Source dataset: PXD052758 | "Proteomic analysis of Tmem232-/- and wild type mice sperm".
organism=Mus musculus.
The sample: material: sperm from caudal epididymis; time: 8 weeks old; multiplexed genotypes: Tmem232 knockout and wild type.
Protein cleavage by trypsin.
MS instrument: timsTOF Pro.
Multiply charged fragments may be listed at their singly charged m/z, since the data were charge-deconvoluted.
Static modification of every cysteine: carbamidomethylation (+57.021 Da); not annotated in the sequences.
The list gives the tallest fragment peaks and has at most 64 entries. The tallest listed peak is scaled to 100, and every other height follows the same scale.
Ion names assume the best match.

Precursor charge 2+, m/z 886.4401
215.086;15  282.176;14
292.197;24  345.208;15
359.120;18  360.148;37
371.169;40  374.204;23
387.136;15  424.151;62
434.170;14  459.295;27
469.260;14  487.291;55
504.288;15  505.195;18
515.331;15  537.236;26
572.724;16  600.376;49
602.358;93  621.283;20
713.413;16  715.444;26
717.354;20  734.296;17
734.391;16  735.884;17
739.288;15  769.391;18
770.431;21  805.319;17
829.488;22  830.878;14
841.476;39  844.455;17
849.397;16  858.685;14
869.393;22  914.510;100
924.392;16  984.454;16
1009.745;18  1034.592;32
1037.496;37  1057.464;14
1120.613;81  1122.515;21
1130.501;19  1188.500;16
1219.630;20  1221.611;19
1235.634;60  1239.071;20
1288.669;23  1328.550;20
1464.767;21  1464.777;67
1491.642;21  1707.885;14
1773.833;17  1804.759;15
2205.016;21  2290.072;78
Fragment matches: 515.331 = y4, 602.358 = y5 +S, 715.444 = y6 +I, 829.488 = y7 +N, 1120.613 = y10 +SFG, 1235.634 = y11 +D, 424.151 = b3 +FM[+15.9949]E, 537.236 = b4 +L, 739.288 = b6 +DS, 505.195 = internal M[+15.9949]ELD
Candidate: FM[+15.9949]ELDSFGNISNILR
Posterior probability: 0.99
Also possible: nothing close
Modifications: oxidation on M2; Mass error: +2.6 ppm; Matched intensity: 24%; Bond coverage: 8 of 14; Source protein: EF-hand domain-containing family member C2 (Efhc2, Q9D485); Species: Mus musculus; Measured neutral mass: 1770.866 Da; Order taken from the database: F1-E3, F7-G8, N12-R15